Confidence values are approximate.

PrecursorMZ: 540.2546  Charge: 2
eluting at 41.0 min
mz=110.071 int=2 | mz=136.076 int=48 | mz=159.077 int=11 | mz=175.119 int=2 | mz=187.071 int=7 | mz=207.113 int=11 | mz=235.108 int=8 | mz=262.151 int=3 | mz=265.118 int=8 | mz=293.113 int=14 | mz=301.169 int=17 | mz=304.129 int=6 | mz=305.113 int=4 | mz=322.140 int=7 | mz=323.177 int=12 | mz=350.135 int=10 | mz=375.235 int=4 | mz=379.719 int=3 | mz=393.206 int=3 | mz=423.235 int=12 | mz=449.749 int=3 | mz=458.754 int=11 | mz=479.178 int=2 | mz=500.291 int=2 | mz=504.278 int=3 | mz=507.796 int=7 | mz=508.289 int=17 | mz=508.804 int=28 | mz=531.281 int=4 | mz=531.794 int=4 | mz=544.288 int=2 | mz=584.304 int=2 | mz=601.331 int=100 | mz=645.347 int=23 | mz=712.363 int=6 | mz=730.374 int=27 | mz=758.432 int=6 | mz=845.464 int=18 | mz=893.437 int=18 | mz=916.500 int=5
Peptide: DAYEPEISR (prob. 99%)
PTMs: none
Formula: C46H70N12O18
Calculated monoisotopic mass: 1078.4931 Da
Matched intensity: 60%
Backbone bonds with an ion: 7 of 8
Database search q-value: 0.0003
Species: Homo sapiens
Neutral mass: 1078.495 Da
Residues whose order the peaks leave open: D1-A2
Assigned peaks: y(1) at 175.119; y(2) at 262.151; y(3) at 375.235; y(4) at 504.278; y(5) at 601.331; y(5)^2 at 301.169; y(6) at 730.374; y(7) at 893.437; b(2) at 187.071; b(3) at 350.135; b(4) at 479.178; y(5)-NH3 at 584.304; y(6)-H2O at 712.363; a(2) at 159.077; a(3) at 322.140; internal YE-CO at 265.118; internal YE at 293.113; imm(Y) at 136.076
Apparently also in the isolation window: YASLHGRIY/2 at m/z 540.29, with b(2) at 235.108; y(4) at 508.289; y(5) at 645.347; y(6) at 758.432; y(7) at 845.464; y(8) at 916.500

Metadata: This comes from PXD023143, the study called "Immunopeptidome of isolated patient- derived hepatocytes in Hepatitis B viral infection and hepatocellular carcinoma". Material from Homo sapiens was analysed. Recorded for this sample: extract: HLA-I bound peptides (immunoprecipitation). No protease was used to prepare these peptides. Run on Orbitrap Fusion Lumos, fragmented with HCD.